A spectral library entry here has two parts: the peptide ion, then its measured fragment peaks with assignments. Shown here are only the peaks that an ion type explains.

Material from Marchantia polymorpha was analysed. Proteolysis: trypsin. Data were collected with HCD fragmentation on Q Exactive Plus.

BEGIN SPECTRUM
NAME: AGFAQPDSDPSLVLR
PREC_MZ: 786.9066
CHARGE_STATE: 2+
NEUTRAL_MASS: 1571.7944
Product m/z,int,annotation
101.071,4.47,a2
120.081,33.11,imm. F
175.118,6.13,y1
191.117,2.75,internal FA-28
200.103,7.57,internal AQ
205.097,2.57,internal GF
219.112,4.37,internal FA
276.134,30.81,b3
288.202,3.36,y2
319.175,9.08,a4
347.171,26.61,b4
404.191,2.39,internal GFAQ
415.146,1.88,internal PDSD
447.236,4.35,a5
458.203,2.91,b5-17
475.227,7.56,b5
549.792,9.58,y10(2+)
604.815,8.76,y11-18(2+)
684.439,44.38,y6
799.462,1.88,y7
886.497,9.15,y8
1001.516,3.82,y9
1098.577,100.00,y10
1209.617,5.41,y11-17
1226.624,4.22,y11
END SPECTRUM
Match confidence: near certain, 99%

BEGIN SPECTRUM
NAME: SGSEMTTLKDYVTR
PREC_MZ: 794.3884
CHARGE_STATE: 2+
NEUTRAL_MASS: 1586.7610
Product m/z,int,annotation
102.055,9.26,imm. E
136.075,26.21,imm. Y
145.060,22.21,b2
175.119,45.27,y1
199.070,13.26,internal SE-18
214.082,17.60,b3-18
217.081,17.27,internal SE
232.092,19.47,b3
276.166,9.15,y2
333.141,12.19,a4
343.124,39.03,b4-18
361.135,32.05,b4
375.235,17.55,y3
474.164,25.42,b5-18
492.176,12.04,b5
538.296,62.64,y4
548.802,31.08,y9(2+)
575.212,11.53,b6-18
593.228,14.46,b6
614.320,52.30,y10(2+)
653.322,58.93,y5
669.834,11.52,y11-18(2+)
676.255,16.80,b7-18
678.842,18.54,y11(2+)
722.358,36.57,y12(2+)
781.417,89.10,y6
785.379,71.16,p-18(2+)
894.503,53.51,y7
995.548,100.00,y8
1096.596,97.17,y9
1227.634,47.09,y10
END SPECTRUM
Match confidence: near certain, 99%

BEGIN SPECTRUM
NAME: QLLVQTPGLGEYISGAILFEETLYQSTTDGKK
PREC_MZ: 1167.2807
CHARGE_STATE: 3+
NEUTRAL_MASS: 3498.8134
Product m/z,int,annotation
101.071,4.14,a1
214.154,15.43,a2
224.139,4.54,b2-18
228.134,6.90,internal VQ
230.113,6.43,internal QT
242.149,28.03,b2
327.237,4.30,a3
329.180,3.78,internal VQT
332.228,13.92,y3
337.222,4.92,b3-18
338.205,13.35,b3-17
341.217,7.75,internal LVQ
355.233,40.01,b3
436.290,5.31,b4-18
437.276,7.32,b4-17
454.228,6.49,internal PGLGE
454.300,14.83,b4
565.335,3.77,b5-17
582.358,5.69,b5
649.349,4.08,y6
665.398,9.18,b6-18
666.388,8.95,b6-17
683.410,8.85,b6
736.379,7.60,y7
864.440,8.17,y8
1027.500,14.67,y9
1140.581,3.87,y10
1161.267,3.94,p-18(3+)
1241.614,5.21,y11
1275.615,5.39,y23(2+)
1276.125,9.90,y23(2+)+i
1370.660,4.37,y12
1371.668,5.30,y12+i
1400.715,8.00,y26-17(2+)
1409.192,50.83,y26(2+)
1409.693,100.00,y26(2+)+i
1459.735,12.43,y27(2+)
1460.235,24.90,y27(2+)+i
1499.723,7.92,y13
1523.744,5.27,y28(2+)
1646.806,10.42,y14
1759.874,9.38,y15
END SPECTRUM
Match confidence: near certain, 99%